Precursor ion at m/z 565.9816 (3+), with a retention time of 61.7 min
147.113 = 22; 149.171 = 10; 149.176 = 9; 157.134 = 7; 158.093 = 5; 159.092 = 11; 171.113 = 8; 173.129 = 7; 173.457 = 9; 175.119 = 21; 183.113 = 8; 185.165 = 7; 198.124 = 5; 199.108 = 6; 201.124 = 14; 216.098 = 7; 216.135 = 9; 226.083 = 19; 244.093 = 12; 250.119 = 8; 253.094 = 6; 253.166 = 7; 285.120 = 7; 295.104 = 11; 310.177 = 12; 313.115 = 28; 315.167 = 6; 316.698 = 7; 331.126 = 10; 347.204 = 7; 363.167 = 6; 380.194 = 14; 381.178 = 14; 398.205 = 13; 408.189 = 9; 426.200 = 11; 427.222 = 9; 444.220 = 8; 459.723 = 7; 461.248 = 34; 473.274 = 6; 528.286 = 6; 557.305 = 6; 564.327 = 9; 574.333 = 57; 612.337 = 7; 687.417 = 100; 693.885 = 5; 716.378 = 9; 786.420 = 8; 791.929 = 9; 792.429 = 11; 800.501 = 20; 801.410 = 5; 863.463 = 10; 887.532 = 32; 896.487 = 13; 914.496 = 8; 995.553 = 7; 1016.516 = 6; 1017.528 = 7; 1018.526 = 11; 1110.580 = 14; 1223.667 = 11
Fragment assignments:
- y1 +K, 147.113
- y2 +Y, 310.177
- y7, 896.487
- y8 +V, 995.553
- y9 +D, 1110.580
- y10 +I, 1223.667
- y10++, 612.337
- y14++, 791.929
- y14+++, 528.286
- b2 +LG, 171.113
- b5 +SSK, 473.274
- b13++, 693.885
- y14++ isotope, 792.429
Peptide call: LGSSKIDVTSRLEYK, highly likely, 90%
Theoretical neutral mass: 1694.9203 Da
Mass error: +1.6 ppm
Taxon: Fusobacterium nucleatum
Observed mass: 1694.923 Da
Stretches of unproven order: S3-K5, T9-E13

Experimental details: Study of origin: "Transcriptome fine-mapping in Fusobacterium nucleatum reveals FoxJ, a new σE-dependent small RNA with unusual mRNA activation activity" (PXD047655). Sample species: Fusobacterium nucleatum subsp. nucleatum ATCC 23726. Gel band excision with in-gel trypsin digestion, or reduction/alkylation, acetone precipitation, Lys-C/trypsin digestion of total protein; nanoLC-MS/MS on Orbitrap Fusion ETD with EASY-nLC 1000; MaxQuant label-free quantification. Sample details: strain: ATCC 23726; material: cells; genome: NZ_CP028109.1. Proteins were subjected to digestion with trypsin. Measured on Orbitrap Fusion (HCD).